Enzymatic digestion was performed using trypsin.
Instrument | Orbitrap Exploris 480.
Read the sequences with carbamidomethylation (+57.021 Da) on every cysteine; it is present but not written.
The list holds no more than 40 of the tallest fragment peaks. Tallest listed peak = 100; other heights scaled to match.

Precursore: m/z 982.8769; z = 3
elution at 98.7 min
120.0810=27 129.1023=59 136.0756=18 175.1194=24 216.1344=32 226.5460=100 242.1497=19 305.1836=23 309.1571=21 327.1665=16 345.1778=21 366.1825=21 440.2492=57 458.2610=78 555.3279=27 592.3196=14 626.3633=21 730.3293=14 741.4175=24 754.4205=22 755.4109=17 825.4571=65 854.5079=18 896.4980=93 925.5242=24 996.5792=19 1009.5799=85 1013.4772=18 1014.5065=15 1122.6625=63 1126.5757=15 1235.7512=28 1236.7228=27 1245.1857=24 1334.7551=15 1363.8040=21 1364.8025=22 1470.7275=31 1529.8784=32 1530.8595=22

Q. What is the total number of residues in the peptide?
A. It has 28 residues.

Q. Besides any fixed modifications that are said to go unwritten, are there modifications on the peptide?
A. Yes, acetylation on the N-terminus.

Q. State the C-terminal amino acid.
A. It is lysine (K).

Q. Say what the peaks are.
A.
305.1836 y3
555.3279 y5
626.3633 y6
754.4205 y7
825.4571 y8
896.4980 y9
1009.5799 y10
1122.6625 y11
1235.7512 y12
1363.8040 y13
1245.1857 y24²⁺
345.1778 b3
458.2610 b4
741.4175 b7
854.5079 b8
925.5242 b9
996.5792 b10
1470.7275 b14
129.1023 y1-H2O
327.1665 b3-H2O
440.2492 b4-H2O
216.1344 SK internal
242.1497 IQ internal
1364.8025 y13 isotope

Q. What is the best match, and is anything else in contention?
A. [Acetyl]-SSKLPSVLAATDEEIQLLLAAQAHIGTK 0.99

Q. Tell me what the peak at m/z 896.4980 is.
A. Peak m/z 896.4980 -> y9: the last 9 residues (AAQAHIGTK), charge 1+.